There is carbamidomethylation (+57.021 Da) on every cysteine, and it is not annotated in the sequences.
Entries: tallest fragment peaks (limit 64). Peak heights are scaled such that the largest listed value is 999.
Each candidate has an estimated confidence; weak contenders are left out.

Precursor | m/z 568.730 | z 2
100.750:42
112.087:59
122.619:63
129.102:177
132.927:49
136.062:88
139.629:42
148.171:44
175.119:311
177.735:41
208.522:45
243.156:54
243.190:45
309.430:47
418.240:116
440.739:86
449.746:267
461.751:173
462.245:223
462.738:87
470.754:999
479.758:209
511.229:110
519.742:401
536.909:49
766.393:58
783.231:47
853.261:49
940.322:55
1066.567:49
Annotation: no assignments
Rank 1: unidentified
Neutral mass: 1135.445 Da

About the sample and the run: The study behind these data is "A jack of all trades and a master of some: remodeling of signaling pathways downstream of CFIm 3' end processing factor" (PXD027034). Organism: Homo sapiens. Experimental condition: material: cultured cells (cell line). Spectra were acquired on Q Exactive HF.